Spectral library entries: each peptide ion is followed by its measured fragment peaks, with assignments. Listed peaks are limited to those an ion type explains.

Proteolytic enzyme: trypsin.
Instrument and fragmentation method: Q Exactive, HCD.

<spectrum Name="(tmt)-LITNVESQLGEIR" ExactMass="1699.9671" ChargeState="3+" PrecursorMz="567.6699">
<Mz>101.072 102.056 112.088 158.094 171.115 175.121 187.073 198.090 216.100 230.173 270.194 271.179 288.206 300.159 315.263 343.258 428.348 456.343 457.245 474.272 539.381 557.392 587.357 643.442 653.425 671.436 698.392 715.417 742.509 770.505 784.435 802.451 899.545 913.481 931.495</Mz>
<rel>0.071 0.165 0.033 0.073 0.032 0.285 0.076 0.042 0.173 0.260 0.070 0.114 0.392 0.060 0.130 0.400 0.071 0.448 0.048 0.426 0.209 0.346 0.263 0.131 0.141 1.000 0.086 0.080 0.070 0.201 0.035 0.363 0.068 0.070 0.207</rel>
<ann>"Imm-Q" "Imm-E" "Imm-R-17" "y(1)-17" "internal LG" "y(1)" "internal GE" "internal TN-18" "internal TN" "tag ion" "y(2)-18" "y(2)-17" "y(2)" "internal LGE" "a(1)" "b(1)" "a(2)" "b(2)" "y(4)-17" "y(4)" "b(3)-18" "b(3)" "y(5)" "a(4)" "b(4)-18" "b(4)" "y(6)-17" "y(6)" "a(5)" "b(5)" "y(7)-18" "y(7)" "b(6)" "y(8)-18" "y(8)"</ann>
</spectrum>
Assignment confidence: 0.99

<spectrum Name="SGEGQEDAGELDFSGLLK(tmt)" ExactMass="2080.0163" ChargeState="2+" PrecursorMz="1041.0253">
<Mz>101.072 102.056 120.082 145.062 169.063 186.089 187.073 230.173 240.100 244.095 245.079 256.095 258.111 274.106 297.122 298.107 313.117 315.133 316.117 331.129 355.129 373.140 376.279 430.161 441.177 442.161 459.187 489.365 570.222 588.231 602.451 659.472 685.248 746.505 893.575 1008.602 1121.688 1250.730 1289.734 1307.756 1378.796 1493.814 1622.855</Mz>
<rel>0.077 0.153 0.046 0.111 0.177 0.306 0.296 0.532 0.042 0.084 0.046 0.067 0.121 0.243 0.119 0.150 0.064 0.120 0.045 0.101 0.118 0.080 1.000 0.046 0.097 0.091 0.083 0.573 0.067 0.066 0.174 0.510 0.051 0.522 0.571 0.433 0.325 0.090 0.055 0.343 0.148 0.087 0.065</rel>
<ann>"Imm-Q" "Imm-E" "Imm-F" "b(2)" "internal GE-18" "internal GQ" "internal GE" "tag ion" "internal QE-18" "internal GEG" "internal ED" "b(3)-18" "internal QE" "b(3)" "internal EGQ-18" "internal EDA-18" "b(4)-18" "internal EGQ" "internal EDA" "b(4)" "internal QED-18" "internal QED" "y(1)" "internal GQED" "b(5)-18" "b(5)-17" "b(5)" "y(2)" "b(6)-18" "b(6)" "y(3)" "y(4)" "b(7)-18" "y(5)" "y(6)" "y(7)" "y(8)" "y(9)" "y(10)-18" "y(10)" "y(11)" "y(12)" "y(13)"</ann>
</spectrum>
Assignment confidence: 0.99

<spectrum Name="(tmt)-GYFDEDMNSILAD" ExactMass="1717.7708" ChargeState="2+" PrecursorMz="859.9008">
<Mz>102.056 104.054 120.082 157.135 173.130 185.130 201.125 202.085 205.083 230.173 245.079 246.093 300.159 450.259 597.329 712.357 841.399 938.414 956.430 1087.468 1201.516 1270.523 1288.540</Mz>
<rel>0.137 0.334 0.093 0.156 0.094 0.194 0.102 0.115 0.099 0.221 0.104 0.079 0.143 0.138 0.239 0.462 0.226 0.109 1.000 0.223 0.146 0.260 0.204</rel>
<ann>"Imm-E" "Imm-M" "Imm-F" "internal LA-28" "internal SI-28" "internal LA" "internal SI" "internal NS" "y(2)" "tag ion" "internal DE" "internal MN" "y(3)-18" "b(2)" "b(3)" "b(4)" "b(5)" "b(6)-18" "b(6)" "b(7)" "b(8)" "b(9)-18" "b(9)"</ann>
</spectrum>
Assignment confidence: 0.99

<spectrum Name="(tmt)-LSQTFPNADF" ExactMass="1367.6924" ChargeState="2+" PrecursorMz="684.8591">
<Mz>120.082 158.094 159.078 166.088 184.110 186.089 187.073 212.105 230.173 281.116 283.143 301.117 315.262 343.258 398.171 430.291 530.356 540.340 558.351 563.250 631.404 641.388 659.399 778.475 788.461 806.469 1017.558</Mz>
<rel>1.000 0.057 0.033 0.243 0.145 0.129 0.042 0.647 0.428 0.089 0.219 0.057 0.168 0.309 0.316 0.231 0.144 0.058 0.583 0.047 0.258 0.348 0.883 0.344 0.110 0.346 0.036</rel>
<ann>"Imm-F" "internal NA-28" "internal AD-28" "y(1)" "internal PN-28" "internal NA" "internal AD" "internal PN" "tag ion" "y(2)" "internal PNA" "internal NAD" "a(1)" "b(1)" "internal PNAD" "b(2)" "a(3)" "b(3)-18" "b(3)" "y(5)" "a(4)" "b(4)-18" "b(4)" "a(5)" "b(5)-18" "b(5)" "b(7)"</ann>
</spectrum>
Assignment confidence: 0.99